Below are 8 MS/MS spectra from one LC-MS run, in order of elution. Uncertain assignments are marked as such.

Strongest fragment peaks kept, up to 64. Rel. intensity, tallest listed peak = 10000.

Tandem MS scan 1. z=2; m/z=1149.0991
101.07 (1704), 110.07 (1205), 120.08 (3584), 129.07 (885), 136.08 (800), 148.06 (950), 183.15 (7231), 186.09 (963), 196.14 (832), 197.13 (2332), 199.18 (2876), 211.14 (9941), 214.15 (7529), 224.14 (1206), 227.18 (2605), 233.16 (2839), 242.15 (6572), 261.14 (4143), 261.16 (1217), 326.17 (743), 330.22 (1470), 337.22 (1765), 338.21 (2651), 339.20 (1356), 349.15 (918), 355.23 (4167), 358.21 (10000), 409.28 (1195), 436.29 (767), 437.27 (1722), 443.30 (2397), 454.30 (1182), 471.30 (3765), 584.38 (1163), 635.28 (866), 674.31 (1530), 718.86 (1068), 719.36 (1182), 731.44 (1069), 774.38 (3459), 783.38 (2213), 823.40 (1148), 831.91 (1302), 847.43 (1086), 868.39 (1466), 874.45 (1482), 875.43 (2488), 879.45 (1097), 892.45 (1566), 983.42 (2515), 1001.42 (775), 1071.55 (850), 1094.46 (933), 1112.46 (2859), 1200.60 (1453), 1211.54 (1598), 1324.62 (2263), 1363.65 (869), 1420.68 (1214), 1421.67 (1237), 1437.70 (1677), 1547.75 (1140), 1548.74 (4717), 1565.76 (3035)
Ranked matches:
1. QILVEN[+0.9840]GHPVEYGQPLFIIE via the M+1 peak: highly likely
Theoretical neutral mass: 2295.1787 Da
Order taken from the database: Q1-I2, E5-H8, P9-G13, L16-I18
Assignments: 101.07: a1, 110.07: Imm-H, 120.08: Imm-F, 136.08: Imm-Y, 148.06: y1, 183.15: int(PL-CO), 186.09: int(GQ), 197.13: int(PV), 199.18: int(IL-CO), 211.14: int(PL), 214.15: a2, 224.14: b2-H2O, 227.18: int(IL), 242.15: b2, 261.14: y2, 326.17: int(PVE), 337.22: b3-H2O, 338.21: b3-NH3, 339.20: int(QPL), 349.15: int(YGQ), 355.23: b3, 358.21: int(PLF), 436.29: b4-H2O, 437.27: b4-NH3, 454.30: b4, 471.30: int(PLFI), 584.38: int(PLFII), 674.31: int(PVEYGQ), 719.36: b13^2, 731.44: y6, 774.38: b14-H2O^2, 783.38: b14^2, 823.40: b15-NH3^2, 831.91: b15^2, 874.45: b8-H2O, 875.43: b8-NH3, 879.45: b16-H2O^2, 892.45: b8, 1071.55: b10-NH3, 1200.60: b11-NH3, 1363.65: b12-NH3, 1420.68: b13-NH3, 1421.67: b13-NH3+i, 1437.70: b13, 1547.75: b14-H2O, 1548.74: b14-NH3, 1565.76: b14

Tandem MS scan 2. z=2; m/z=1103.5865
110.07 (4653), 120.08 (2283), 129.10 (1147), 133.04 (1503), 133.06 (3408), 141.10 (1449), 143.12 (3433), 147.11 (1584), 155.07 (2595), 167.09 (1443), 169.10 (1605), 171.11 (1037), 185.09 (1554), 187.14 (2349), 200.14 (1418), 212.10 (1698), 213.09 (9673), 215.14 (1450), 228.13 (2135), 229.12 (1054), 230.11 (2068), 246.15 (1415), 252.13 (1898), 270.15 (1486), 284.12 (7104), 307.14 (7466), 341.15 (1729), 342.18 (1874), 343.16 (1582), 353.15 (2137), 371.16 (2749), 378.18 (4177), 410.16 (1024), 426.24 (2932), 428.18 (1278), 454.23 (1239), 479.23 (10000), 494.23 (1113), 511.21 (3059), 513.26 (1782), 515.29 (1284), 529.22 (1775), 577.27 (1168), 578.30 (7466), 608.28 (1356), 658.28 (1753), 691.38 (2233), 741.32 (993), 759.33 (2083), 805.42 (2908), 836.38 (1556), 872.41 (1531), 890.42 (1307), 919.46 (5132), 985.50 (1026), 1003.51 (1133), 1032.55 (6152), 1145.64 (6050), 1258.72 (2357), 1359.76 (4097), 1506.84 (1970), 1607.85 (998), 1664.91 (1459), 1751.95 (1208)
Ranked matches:
1. GLPDASGTFTLLLNNIVTAC[+57.0215]K via the M+1 peak: almost certain
Theoretical neutral mass: 2204.1511 Da
Order taken from the database: G1-L2, P3-A5, G7-T8
Assignments: 120.08: Imm-F, 129.10: y1-H2O, 133.04: Imm-C(cam), 143.12: a2, 147.11: y1, 171.11: b2, 185.09: int(PD-CO), 187.14: int(TL-CO), 200.14: int(LN-CO), 213.09: int(PD), 215.14: int(TL), 228.13: int(LN), 284.12: int(PDA), 307.14: y2, 342.18: int(LNN), 371.16: int(PDAS), 378.18: y3, 426.24: a5, 428.18: int(PDASG), 454.23: b5, 479.23: y4, 529.22: int(PDASGT), 578.30: y5, 691.38: y6, 805.42: y7, 919.46: y8, 1032.55: y9, 1145.64: y10, 1258.72: y11, 1359.76: y12, 1506.84: y13, 1664.91: y15, 1751.95: y16

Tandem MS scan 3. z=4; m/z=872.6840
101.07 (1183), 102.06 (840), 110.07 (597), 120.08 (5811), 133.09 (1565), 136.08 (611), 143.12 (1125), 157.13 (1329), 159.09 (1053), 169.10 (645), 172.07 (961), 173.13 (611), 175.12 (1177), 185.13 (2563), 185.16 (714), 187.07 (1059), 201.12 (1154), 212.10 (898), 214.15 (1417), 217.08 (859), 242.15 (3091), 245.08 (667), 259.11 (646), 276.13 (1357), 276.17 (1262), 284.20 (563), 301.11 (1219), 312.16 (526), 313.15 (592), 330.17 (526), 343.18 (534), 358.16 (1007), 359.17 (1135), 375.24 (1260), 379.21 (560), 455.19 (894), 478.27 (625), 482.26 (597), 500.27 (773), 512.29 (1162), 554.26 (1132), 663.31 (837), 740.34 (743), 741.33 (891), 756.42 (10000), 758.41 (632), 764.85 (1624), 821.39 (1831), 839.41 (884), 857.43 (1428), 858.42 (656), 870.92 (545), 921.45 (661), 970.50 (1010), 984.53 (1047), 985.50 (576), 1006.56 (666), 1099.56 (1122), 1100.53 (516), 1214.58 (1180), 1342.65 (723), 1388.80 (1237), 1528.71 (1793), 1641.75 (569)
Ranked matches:
1. LAVSELDELVNGEFQTVIGEQDDIDPFHVTR via the M+2 peak: highly likely
Theoretical neutral mass: 3484.6998 Da
Order taken from the database: L1-A2, S4-E5, L6-E8, V10-F14, G19-E20, I24-D25, P26-F27
Assignments: 101.07: Imm-Q, 102.06: Imm-E, 110.07: Imm-H, 120.08: Imm-F, 157.13: a2, 172.07: int(NG), 173.13: int(TV-CO), 175.12: y1, 185.13: b2, 187.07: int(GE), 201.12: int(TV), 217.08: int(SE), 245.08: int(DE), 276.13: int(FQ), 276.17: y2, 284.20: b3, 301.11: int(NGE), 312.16: int(SEL-H2O), 330.17: int(SEL), 358.16: int(ELD), 375.24: y3, 482.26: b5-H2O, 500.27: b5, 512.29: y4, 663.31: y11-NH3^2, 756.42: y6, 764.85: y13^2, 821.39: y14^2, 839.41: y22^3, 857.43: b8, 870.92: y15^2, 921.45: y16^2, 970.50: b9, 984.53: y8, 985.50: y17^2, 1099.56: y9, 1214.58: y10, 1342.65: y11, 1528.71: y13

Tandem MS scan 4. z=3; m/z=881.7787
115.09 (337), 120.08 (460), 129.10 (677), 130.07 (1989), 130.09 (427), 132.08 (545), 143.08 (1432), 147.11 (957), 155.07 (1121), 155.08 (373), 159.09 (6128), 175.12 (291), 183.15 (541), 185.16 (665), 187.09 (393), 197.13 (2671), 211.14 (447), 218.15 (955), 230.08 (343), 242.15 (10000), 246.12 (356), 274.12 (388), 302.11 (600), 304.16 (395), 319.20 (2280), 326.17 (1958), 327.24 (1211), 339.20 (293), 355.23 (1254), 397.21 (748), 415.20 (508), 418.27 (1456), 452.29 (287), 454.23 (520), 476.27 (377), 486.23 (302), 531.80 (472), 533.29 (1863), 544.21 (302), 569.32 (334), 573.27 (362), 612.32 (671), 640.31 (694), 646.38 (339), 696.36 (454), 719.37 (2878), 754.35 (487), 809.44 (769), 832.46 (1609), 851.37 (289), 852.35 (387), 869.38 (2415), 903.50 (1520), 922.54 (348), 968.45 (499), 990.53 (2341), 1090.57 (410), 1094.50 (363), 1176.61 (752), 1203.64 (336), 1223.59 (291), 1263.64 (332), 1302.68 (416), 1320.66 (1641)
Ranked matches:
1. AAVIPLDAGWNDVGSWSALWDVTAK via the M+1 peak: almost certain
Theoretical neutral mass: 2641.3177 Da
Order taken from the database: L6-V13
Assignments: 115.09: a2, 129.10: y1-H2O, 130.09: y1-NH3, 143.08: b2, 147.11: y1, 159.09: Imm-W, 183.15: int(IP-CO), 211.14: int(IP), 218.15: y2, 230.08: int(ND), 242.15: b3, 246.12: int(SW-CO), 274.12: int(SW), 302.11: int(WD), 319.20: y3, 326.17: int(PLD), 327.24: a4, 355.23: b4, 397.21: int(PLDA), 415.20: int(LWD), 418.27: y4, 452.29: b5, 454.23: int(PLDAG), 533.29: y5, 640.31: int(PLDAGW), 719.37: y6, 832.46: y7, 903.50: y8, 990.53: y9, 1090.57: b11-H2O, 1176.61: y10, 1263.64: y11, 1320.66: y12

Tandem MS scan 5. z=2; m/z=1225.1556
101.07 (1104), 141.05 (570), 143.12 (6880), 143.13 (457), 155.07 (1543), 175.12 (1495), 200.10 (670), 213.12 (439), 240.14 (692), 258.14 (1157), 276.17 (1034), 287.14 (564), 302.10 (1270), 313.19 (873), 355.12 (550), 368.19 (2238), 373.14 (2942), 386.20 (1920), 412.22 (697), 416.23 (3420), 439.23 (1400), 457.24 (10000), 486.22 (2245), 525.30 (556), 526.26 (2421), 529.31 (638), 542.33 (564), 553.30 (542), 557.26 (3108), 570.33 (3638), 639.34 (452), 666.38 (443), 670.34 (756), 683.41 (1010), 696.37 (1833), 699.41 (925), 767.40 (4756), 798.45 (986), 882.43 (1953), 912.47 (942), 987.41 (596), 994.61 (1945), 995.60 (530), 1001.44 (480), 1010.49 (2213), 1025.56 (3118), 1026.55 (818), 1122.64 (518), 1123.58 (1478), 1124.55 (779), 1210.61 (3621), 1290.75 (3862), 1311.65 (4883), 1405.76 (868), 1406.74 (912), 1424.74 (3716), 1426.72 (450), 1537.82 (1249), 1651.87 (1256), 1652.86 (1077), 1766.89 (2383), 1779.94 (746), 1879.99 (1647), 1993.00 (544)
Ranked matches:
1. [+57.0215]-LSQALLDNLLTSLQDAGLSYTR: more likely than not
Assignments: 101.07: Imm-Q, 143.12: a1, 175.12: y1, 200.10: int(QA), 240.14: b2-H2O, 258.14: b2, 276.17: y2, 287.14: int(SQA), 313.19: int(QAL), 368.19: b3-H2O, 386.20: b3, 439.23: y3, 457.24: b4, 526.26: y4, 542.33: a5, 553.30: b5-NH3, 570.33: b5, 639.34: y5, 666.38: b6-NH3, 683.41: b6, 696.37: y6, 767.40: y7, 798.45: b7, 882.43: y8, 912.47: b8, 1010.49: y9, 1025.56: b9, 1123.58: y10, 1210.61: y11, 1311.65: y12, 1406.74: y13-H2O, 1424.74: y13, 1537.82: y14, 1651.87: y15, 1766.89: y16, 1879.99: y17

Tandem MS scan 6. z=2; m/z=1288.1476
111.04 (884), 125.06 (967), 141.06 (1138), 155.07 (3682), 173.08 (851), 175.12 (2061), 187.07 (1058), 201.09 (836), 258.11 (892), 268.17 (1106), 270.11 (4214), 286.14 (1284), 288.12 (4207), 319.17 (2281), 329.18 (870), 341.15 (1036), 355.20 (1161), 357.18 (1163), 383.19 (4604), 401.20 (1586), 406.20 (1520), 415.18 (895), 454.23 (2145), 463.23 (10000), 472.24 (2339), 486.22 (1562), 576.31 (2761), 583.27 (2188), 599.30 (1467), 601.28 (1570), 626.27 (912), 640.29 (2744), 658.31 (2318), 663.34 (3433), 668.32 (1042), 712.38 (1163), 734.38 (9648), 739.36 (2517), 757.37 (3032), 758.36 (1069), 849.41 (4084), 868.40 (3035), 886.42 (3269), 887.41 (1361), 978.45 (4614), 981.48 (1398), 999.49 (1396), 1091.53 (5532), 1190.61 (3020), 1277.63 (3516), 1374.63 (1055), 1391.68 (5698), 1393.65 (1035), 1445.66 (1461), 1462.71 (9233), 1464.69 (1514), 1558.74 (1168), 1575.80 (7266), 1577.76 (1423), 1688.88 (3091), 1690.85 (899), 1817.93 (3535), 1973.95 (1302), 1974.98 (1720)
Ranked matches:
1. DATIAEGVEILANSVIEDASIGSGSR via the M+1 peak: almost certain
Theoretical neutral mass: 2573.2821 Da
Order taken from the database: D1-A2, G24-S25
Assignments: 175.12: y1, 187.07: b2, 201.09: int(AE), 258.11: int(AEG), 270.11: b3-H2O, 286.14: int(EGV), 288.12: b3, 319.17: y3, 329.18: int(ASIG), 357.18: int(AEGV), 383.19: b4-H2O, 401.20: b4, 406.20: y4, 415.18: int(EGVE), 454.23: b5-H2O, 463.23: y5, 472.24: b5, 576.31: y6, 583.27: b6-H2O, 601.28: b6, 640.29: b7-H2O, 658.31: b7, 663.34: y7, 734.38: y8, 739.36: b8-H2O, 757.37: b8, 849.41: y9, 868.40: b9-H2O, 886.42: b9, 978.45: y10, 981.48: b10-H2O, 999.49: b10, 1091.53: y11, 1190.61: y12, 1277.63: y13, 1391.68: y14, 1462.71: y15, 1575.80: y16, 1688.88: y17, 1817.93: y18

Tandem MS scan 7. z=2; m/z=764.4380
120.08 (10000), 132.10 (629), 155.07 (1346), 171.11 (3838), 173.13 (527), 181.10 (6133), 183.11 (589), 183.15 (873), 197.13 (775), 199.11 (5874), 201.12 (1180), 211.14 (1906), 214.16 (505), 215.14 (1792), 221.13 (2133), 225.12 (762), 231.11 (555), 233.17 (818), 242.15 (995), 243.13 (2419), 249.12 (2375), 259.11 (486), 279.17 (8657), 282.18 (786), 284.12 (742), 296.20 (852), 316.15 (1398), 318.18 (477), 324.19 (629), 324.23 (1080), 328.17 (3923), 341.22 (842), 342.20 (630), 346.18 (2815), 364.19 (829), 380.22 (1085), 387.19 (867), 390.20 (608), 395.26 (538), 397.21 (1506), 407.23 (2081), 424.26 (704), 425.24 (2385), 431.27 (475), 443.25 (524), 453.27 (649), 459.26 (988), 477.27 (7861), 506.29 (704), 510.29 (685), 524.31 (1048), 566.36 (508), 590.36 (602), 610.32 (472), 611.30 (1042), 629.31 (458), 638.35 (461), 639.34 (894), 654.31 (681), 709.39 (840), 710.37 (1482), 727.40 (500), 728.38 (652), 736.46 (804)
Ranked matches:
1. Q[+0.9840]LVTVDAPLIPTFI: almost certain
Theoretical neutral mass: 1526.8596 Da
Order taken from the database: Q1-L2, V5-A7, P8-L9
Assignments: 120.08: Imm-F, 132.10: y1, 171.11: int(PT-CO), 173.13: int(VT-CO), 181.10: int(PT-H2O), 183.11: int(VT-H2O), 183.15: int(PL-CO), 199.11: int(PT), 201.12: int(VT), 211.14: int(PL), 215.14: a2, 221.13: int(TF-CO), 225.12: b2-H2O, 231.11: int(TF-H2O), 243.13: b2, 249.12: int(TF), 279.17: y2, 282.18: int(APL), 284.12: int(DAP), 316.15: int(TVD), 324.19: b3-H2O, 324.23: int(PLI), 328.17: int(PTF-H2O), 342.20: b3, 346.18: int(PTF), 380.22: y3, 387.19: int(TVDA), 395.26: int(APLI), 397.21: int(DAPL), 425.24: b4-H2O, 443.25: b4, 459.26: y4-H2O, 477.27: y4, 524.31: b5-H2O, 590.36: y5, 639.34: b6-H2O, 710.37: b7-H2O, 728.38: b7

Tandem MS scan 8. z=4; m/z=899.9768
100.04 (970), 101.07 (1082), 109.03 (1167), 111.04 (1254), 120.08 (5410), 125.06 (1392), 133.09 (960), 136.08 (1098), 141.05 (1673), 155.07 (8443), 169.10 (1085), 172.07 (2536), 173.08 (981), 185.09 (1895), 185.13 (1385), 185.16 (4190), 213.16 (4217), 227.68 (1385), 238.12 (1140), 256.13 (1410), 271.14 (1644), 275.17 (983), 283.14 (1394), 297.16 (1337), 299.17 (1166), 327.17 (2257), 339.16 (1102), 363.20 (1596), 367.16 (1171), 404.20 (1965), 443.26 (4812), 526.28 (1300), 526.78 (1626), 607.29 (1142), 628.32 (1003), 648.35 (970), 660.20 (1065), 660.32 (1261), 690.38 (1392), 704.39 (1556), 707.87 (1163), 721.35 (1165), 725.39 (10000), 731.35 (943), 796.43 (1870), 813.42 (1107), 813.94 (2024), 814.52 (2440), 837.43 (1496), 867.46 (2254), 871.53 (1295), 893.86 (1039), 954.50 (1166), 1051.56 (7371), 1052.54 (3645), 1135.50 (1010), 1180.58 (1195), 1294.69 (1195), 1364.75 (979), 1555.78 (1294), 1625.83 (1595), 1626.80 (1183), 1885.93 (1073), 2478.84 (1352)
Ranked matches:
1. VLLAQLDAFAHDLFAFLTTGSAIEPSAAPANPAQK via the M+1 peak: highly likely
Theoretical neutral mass: 3594.8722 Da
Order taken from the database: V1-L2, L3-D12, F14-A15, F16-I23, P29-N31, Q34-K35
Assignments: 101.07: Imm-Q, 120.08: Imm-F, 169.10: int(AP), 185.09: int(PS), 185.13: int(LA), 185.16: a2, 213.16: b2, 238.12: int(PSA-H2O), 256.13: int(PSA), 275.17: y2, 283.14: int(PAN), 297.16: int(PAQ), 327.17: int(PSAA), 363.20: y7^2, 443.26: y4, 526.28: y11^2, 526.78: y11^2+i, 704.39: b13^2, 725.39: y7, 796.43: y8, 813.42: b15^2, 867.46: y9, 954.50: y10, 1051.56: y11, 1180.58: y12, 1294.69: b12, 1625.83: b32^2, 1626.80: y32-H2O^2

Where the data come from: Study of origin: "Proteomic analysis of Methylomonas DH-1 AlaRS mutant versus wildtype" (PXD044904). This sample is of Methylomonas sp. origin. Recorded for this sample: strain: DH-1; material: cells; medium: nitrate mineral salts medium with 20% methane. Digestion: trypsin. The peptide ions were fragmented by HCD; the mass spectrometer was Q Exactive Plus.